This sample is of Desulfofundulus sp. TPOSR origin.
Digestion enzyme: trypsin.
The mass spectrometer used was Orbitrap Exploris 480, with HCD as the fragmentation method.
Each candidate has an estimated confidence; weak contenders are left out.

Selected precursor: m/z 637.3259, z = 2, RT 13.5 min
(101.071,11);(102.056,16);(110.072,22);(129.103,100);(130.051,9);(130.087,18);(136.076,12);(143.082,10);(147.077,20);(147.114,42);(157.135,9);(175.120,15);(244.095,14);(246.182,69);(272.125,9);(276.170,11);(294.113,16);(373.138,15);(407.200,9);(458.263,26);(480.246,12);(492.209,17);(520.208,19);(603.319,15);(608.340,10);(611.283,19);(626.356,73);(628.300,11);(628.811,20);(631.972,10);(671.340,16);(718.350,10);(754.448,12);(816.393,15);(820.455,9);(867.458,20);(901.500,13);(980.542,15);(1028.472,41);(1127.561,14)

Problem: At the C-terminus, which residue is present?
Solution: Lysine, i.e. K.

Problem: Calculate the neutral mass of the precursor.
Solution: The calculation (m/z − 1.00728) × 2 returns 1272.637 Da.

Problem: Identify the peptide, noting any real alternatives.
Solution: AGDEFKPAPDVK (secure, 99%)

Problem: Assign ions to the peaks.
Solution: 101.071 = a2, 102.056 = E immonium, 129.103 = y1-H2O, 130.087 = y1-NH3, 147.114 = y1, 244.095 = b3, 246.182 = y2, 276.170 = internal-FK, 373.138 = b4, 458.263 = y4, 480.246 = internal-PAPDV, 492.209 = a5, 520.208 = b5, 608.340 = y6-H2O, 626.356 = y6, 628.811 = precursor-NH3 2+, 754.448 = y7, 816.393 = b8, 1028.472 = b10

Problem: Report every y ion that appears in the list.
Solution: y1, y2, y4, y6 and y7.

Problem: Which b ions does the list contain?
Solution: b3, b4, b5, b8 and b10.

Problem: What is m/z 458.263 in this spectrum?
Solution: The peak at m/z 458.263 comes from y4, that is, the last 4 residues (PDVK), charge 1+.